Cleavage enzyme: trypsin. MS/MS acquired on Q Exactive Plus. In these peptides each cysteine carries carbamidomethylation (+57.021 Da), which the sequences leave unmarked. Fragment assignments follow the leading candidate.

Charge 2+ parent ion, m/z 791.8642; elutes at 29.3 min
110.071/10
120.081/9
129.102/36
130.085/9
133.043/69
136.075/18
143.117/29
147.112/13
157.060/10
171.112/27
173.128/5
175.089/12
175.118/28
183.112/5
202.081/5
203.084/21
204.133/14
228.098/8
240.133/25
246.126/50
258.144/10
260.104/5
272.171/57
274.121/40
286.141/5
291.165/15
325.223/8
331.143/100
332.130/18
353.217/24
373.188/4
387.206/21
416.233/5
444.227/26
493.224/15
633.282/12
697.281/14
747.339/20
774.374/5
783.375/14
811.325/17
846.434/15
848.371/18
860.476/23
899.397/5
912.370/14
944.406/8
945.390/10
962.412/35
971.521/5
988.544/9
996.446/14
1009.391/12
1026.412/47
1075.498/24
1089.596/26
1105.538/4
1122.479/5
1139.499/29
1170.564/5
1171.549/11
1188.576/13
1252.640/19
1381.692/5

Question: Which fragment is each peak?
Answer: 147.112 [y1 +K]; 204.133 [y2 +G]; 291.165 [y3 +S]; 493.224 [y5 +SD]; 697.281 [y7 +GM(ox)]; 811.325 [y8 +N]; 912.370 [y9 +T]; 1026.412 [y10 +N]; 1139.499 [y11 +I]; 171.112 [b2 +AV]; 331.143 [b3 +C]; 444.227 [b4 +L]; 129.102 [y1-H2O]; 130.085 [y1-NH3]; 633.282 [y7-CH4SO]; 848.371 [y9-CH4SO]; 962.412 [y10-CH4SO]; 1009.391 [y10-NH3]; 1075.498 [y11-CH4SO]; 1122.479 [y11-NH3]; 1188.576 [y12-CH4SO]; 747.339 [y14-H2O++]; 143.117 [a2]; 416.233 [a4]; 373.188 [internal VCL]; 387.206 [internal CLI]; 133.043 [immonium C(cam)]

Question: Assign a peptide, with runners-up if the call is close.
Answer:
1. AVCLINTNGM(ox)SDSGK - confident

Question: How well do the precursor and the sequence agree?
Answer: The deviation from the calculated m/z of 791.8636 is +0.7 ppm.